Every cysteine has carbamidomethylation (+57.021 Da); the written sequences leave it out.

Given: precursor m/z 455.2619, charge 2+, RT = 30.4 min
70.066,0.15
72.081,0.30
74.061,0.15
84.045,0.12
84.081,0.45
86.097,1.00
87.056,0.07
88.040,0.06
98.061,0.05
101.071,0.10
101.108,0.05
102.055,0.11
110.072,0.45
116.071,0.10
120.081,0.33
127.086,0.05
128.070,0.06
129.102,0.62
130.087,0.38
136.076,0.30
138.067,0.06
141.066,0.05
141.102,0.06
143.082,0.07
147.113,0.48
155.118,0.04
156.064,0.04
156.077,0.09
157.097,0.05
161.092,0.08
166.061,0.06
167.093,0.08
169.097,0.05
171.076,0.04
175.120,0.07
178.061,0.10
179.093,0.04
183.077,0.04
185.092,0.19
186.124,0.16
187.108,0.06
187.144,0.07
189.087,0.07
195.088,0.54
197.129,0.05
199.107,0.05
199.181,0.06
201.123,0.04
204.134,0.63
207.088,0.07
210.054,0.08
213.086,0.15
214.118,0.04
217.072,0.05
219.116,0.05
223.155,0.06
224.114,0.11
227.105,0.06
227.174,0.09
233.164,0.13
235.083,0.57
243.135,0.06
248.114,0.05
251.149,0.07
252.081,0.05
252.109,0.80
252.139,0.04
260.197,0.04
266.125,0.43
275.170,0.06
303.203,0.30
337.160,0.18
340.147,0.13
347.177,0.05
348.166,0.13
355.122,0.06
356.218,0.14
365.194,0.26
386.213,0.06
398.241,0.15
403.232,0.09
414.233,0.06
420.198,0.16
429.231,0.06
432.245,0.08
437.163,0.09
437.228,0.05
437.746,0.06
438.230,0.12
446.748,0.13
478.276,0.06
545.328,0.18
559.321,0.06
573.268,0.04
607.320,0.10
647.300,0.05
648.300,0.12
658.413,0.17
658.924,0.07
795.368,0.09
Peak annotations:
| m/z | ion |
|---|---|
| 147.113 | y1 +K |
| 204.134 | y2 +G |
| 303.203 | y3 +V |
| 432.245 | y4 +E |
| 545.328 | y5 +I |
| 658.413 | y6 +I |
| 398.241 | y7^2+ +H |
| 252.109 | b2 +NH |
| 365.194 | b3 +I |
| 478.276 | b4 +I |
| 607.320 | b5 +E |
| 129.102 | y1-H2O |
| 130.087 | y1-NH3 |
| 186.124 | y2-H2O |
| 187.108 | y2-NH3 |
| 414.233 | y4-H2O |
| 235.083 | b2-NH3 |
| 348.166 | b3-NH3 |
| 87.056 | a1 |
| 224.114 | a2 |
| 446.748 | parent-NH3^2+ |
| 157.097 | internal-VG |
| 199.181 | internal-II-CO |
| 223.155 | internal-HI-CO |
| 227.174 | internal-II |
| 243.135 | internal-IE |
| 251.149 | internal-HI |
| 356.218 | internal-IIE |
| 72.081 | immonium V |
| 84.045 | immonium E-H2O |
| 84.081 | immonium K-NH3 |
| 86.097 | immonium L/I |
| 101.108 | immonium K |
| 102.055 | immonium E |
| 110.072 | immonium H |
Call: NHIIEVGK (0.99)
Chemical formula: C40H68N12O12
Monoisotopic mass: 908.5080 Da
Precursor error: +1.4 ppm
From protein: Probable glycerol-3-phosphate dehydrogenase, mitochondrial (gpdh-3, P90795)
Position in protein: 420-427
Taxon: Caenorhabditis elegans
Observed mass: 908.509 Da

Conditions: Organisms in this study: Caenorhabditis elegans and Homo sapiens. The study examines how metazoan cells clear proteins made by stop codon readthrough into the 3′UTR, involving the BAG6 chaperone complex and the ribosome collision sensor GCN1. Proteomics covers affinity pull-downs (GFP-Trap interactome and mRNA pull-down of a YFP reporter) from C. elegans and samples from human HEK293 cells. The proteins were cleaved with trypsin. Instrument and fragmentation method: Q Exactive HF, HCD.